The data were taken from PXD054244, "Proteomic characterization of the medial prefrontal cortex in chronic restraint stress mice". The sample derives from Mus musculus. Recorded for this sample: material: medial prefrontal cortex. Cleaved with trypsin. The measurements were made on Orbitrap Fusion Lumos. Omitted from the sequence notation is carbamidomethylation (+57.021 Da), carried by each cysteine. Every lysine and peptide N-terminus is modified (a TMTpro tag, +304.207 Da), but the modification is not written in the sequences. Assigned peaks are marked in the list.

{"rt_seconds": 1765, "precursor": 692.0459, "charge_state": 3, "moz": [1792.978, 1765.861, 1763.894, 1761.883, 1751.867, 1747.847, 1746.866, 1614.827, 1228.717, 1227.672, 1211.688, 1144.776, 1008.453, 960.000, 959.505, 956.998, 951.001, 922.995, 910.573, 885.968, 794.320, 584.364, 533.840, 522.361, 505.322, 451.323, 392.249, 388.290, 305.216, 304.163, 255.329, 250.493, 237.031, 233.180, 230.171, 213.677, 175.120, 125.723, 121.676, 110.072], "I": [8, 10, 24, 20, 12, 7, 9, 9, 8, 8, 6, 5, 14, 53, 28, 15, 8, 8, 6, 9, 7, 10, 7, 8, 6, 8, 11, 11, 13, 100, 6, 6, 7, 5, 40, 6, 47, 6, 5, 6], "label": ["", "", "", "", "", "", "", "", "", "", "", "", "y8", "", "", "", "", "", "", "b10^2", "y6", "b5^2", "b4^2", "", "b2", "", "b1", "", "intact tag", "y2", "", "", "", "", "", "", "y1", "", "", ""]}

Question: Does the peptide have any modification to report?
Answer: None.

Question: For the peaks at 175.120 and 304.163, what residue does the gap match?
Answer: For a gap of 129.043, the match is glutamate (E), with residue mass 129.043.

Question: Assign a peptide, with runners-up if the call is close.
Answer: SIKETICSQDER (confidence 0.99)

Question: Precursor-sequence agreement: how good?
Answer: The calculated m/z equals 692.0413; accordingly, the error equals +6.6 ppm.

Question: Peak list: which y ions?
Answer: y1, y2, y6 and y8.

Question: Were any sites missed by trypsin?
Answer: Missed sites: 1, after K3.

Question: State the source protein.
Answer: Coronin-1C (Coro1c, Q9WUM4), residues 450 to 461.